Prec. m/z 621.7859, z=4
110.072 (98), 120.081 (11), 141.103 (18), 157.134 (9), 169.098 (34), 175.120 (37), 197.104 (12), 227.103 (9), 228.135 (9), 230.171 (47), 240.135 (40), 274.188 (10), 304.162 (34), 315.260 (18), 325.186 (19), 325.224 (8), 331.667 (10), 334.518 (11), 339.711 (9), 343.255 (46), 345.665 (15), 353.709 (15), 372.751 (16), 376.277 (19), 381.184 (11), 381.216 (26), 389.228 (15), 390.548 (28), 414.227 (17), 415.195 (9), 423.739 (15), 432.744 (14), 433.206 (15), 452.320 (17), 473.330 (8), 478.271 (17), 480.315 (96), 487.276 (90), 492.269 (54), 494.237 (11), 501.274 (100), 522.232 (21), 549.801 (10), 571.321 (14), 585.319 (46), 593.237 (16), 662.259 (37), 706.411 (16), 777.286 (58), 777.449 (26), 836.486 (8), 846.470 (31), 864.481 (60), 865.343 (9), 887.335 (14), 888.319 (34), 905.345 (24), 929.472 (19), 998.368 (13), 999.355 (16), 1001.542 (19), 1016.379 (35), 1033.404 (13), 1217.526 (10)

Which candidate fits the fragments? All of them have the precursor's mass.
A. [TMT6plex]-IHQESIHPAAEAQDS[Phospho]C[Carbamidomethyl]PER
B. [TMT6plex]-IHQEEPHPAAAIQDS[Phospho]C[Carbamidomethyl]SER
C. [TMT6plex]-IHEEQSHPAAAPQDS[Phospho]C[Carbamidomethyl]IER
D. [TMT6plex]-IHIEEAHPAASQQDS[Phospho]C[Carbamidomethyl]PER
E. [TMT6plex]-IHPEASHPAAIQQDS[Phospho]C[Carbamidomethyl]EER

Which one? E, [TMT6plex]-IHPEASHPAAIQQDS[Phospho]C[Carbamidomethyl]EER. Compare the matched b and y ions: 4 for A, 4 for B, 4 for C, 4 for D and 19 for E.

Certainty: 99%
Ion assignments:
| m/z | ion |
|---|---|
| 110.072 | imm. H |
| 141.103 | internal-PA-CO |
| 169.098 | internal-PA |
| 175.120 | y1 |
| 227.103 | internal-PE |
| 230.171 | intact tag |
| 240.135 | internal-PAA |
| 304.162 | y2 |
| 315.260 | a1 |
| 334.518 | b7+++ |
| 343.255 | b1 |
| 353.709 | b4++ |
| 389.228 | b5++ |
| 390.548 | b9+++ |
| 414.227 | b10+++ |
| 415.195 | y3-H2O |
| 423.739 | b6-H2O++ |
| 432.744 | b6++ |
| 433.206 | y3 |
| 452.320 | a2 |
| 480.315 | b2 |
| 492.269 | b7-H2O++ |
| 501.274 | b7++ |
| 522.232 | internal-PEASH |
| 549.801 | b8++ |
| 585.319 | b9++ |
| 593.237 | y4 |
| 662.259 | y5-H3PO4 |
| 706.411 | b4 |
| 777.286 | y6-H3PO4 |
| 777.449 | b5 |
| 836.486 | a6 |
| 846.470 | b6-H2O |
| 864.481 | b6 |
| 905.345 | y7-H3PO4 |
| 1001.542 | b7 |
| 1033.404 | y8-H3PO4 |
| 1217.526 | y10-H3PO4 |